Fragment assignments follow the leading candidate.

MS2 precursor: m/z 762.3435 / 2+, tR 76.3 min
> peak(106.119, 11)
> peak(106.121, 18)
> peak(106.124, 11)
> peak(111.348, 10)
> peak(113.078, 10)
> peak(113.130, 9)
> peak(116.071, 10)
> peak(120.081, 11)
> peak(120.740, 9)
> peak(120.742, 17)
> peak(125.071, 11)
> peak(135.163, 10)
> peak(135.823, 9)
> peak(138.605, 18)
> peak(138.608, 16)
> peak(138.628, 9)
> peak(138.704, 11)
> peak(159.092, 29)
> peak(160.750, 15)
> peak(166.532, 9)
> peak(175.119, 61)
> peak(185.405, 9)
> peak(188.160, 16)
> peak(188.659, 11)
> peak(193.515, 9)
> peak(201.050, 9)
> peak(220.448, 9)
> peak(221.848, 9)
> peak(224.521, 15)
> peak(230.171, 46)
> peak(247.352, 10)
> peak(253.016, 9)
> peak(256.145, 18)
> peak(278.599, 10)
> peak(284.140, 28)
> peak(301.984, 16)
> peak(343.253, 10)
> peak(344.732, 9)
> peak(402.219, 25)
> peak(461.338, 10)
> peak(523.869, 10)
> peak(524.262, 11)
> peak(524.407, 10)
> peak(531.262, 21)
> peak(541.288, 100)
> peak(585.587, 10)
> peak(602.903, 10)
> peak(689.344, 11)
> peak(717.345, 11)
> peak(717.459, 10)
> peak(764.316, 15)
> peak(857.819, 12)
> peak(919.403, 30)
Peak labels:
* 175.12 = y1
* 402.22 = b2
* 531.26 = b3
* 717.35 = b4
* 919.40 = b6
* 541.29 = y4-CH4SO
* 689.34 = a4
* 159.09 = immonium W
* 230.17 = cleaved tag
Possible sequences: {"[+229.1629]-GDEWSDPWM[+15.9949]R": 0.98}
Modifications: a TMT 6/10/11-plex tag on the N-terminus and oxidation on M9 | Chemical formula: C64[13C]4H95N16[15N]O21S | Error: +0.7 ppm | Explained intensity: 39% | Cleavages seen: 5 of 9 | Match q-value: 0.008 | Residues the ladder does not order: G1-D2, S5-D6, P7-M9

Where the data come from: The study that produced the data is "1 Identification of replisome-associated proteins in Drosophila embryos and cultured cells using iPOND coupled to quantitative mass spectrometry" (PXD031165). Organism of origin: Drosophila melanogaster. Sample details: material: whole embryos; time: 3-5 h after egg laying (post-MZT); extract: iPOND streptavidin pull-down of EdU-labelled nascent chromatin; multiplexed conditions: EdU pulse and thymidine chase replicates. Proteolysis was carried out with trypsin. How were the ions fragmented? By HCD.